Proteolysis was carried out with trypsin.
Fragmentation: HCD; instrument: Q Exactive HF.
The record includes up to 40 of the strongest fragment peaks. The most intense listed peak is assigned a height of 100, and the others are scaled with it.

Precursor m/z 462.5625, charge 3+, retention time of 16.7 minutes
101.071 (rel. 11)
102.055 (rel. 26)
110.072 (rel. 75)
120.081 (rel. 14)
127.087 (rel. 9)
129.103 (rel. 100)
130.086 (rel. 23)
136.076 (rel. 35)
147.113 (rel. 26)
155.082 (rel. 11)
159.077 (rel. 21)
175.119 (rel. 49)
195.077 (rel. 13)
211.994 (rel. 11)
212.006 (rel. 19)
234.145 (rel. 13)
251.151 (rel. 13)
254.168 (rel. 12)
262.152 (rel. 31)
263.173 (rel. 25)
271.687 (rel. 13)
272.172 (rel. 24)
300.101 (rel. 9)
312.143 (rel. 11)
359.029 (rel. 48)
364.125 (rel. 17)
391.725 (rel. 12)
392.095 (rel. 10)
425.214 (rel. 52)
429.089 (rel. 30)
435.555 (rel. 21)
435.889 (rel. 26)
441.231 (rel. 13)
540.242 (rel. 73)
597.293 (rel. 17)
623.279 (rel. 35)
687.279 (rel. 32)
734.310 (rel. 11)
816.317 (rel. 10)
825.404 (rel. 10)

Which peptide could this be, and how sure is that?
1. KKAEIEM(ox)DYSR (confidence 99%)

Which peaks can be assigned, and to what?
y1	175.119
y2	262.152
y3	425.214
y4	540.242
y5	687.279
y6	816.317
b2(2+)	129.103
y5-CH4SO	623.279
precursor-CH4SO(3+)	441.231
imm. E	102.055
imm. Y	136.076

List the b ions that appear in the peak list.
b2.